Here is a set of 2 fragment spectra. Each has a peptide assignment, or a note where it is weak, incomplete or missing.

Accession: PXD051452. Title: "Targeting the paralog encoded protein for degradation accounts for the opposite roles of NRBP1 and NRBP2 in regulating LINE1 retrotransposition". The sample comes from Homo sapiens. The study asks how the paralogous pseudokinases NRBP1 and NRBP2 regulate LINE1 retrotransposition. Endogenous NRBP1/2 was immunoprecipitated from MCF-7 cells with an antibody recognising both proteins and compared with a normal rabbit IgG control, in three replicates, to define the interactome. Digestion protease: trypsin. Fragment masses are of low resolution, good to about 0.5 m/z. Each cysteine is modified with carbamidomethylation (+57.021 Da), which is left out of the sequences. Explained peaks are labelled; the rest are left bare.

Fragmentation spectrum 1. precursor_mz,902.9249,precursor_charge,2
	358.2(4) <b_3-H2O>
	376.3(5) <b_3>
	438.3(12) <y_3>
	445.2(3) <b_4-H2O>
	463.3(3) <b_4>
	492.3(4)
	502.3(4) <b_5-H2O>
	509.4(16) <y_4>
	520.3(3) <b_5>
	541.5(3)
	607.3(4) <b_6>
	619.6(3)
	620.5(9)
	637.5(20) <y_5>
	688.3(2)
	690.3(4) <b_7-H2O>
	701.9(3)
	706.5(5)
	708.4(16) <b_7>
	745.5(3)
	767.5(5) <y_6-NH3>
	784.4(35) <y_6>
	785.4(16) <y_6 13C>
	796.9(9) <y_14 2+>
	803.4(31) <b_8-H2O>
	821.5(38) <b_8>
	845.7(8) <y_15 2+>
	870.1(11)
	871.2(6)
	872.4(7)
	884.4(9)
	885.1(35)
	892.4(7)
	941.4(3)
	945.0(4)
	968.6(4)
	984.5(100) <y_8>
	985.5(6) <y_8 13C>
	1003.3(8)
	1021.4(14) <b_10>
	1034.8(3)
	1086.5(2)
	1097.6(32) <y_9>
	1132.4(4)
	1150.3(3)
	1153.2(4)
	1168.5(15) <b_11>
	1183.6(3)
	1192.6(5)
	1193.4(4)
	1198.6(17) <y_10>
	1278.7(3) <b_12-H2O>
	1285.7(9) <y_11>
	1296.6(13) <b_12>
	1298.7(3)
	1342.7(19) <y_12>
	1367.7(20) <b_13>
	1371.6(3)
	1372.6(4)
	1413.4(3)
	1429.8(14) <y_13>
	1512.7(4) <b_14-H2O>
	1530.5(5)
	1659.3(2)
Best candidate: DPYSGSTISLFQAM(diox)QK - 90%
Protein's organism: Homo sapiens

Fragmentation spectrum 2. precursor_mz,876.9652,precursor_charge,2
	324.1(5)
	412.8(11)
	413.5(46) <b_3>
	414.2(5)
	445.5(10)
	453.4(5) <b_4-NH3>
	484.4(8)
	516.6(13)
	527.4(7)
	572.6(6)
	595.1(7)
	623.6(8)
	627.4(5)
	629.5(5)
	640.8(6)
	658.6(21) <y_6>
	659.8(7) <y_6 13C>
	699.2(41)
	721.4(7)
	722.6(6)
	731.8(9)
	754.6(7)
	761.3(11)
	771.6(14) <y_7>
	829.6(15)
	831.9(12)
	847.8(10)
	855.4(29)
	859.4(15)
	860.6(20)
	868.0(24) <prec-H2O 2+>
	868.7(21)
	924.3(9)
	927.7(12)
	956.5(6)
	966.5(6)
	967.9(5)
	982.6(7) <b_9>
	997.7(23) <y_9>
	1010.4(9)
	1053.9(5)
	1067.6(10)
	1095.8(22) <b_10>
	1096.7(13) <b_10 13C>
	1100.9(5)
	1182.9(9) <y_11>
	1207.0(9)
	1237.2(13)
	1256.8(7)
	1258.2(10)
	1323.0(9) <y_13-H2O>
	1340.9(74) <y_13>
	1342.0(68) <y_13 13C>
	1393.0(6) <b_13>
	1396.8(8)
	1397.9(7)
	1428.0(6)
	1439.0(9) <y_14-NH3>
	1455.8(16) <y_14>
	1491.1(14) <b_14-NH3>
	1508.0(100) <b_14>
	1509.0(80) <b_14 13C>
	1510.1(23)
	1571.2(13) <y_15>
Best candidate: (+26)-RDDGTGQLLLPLSDAR - 80%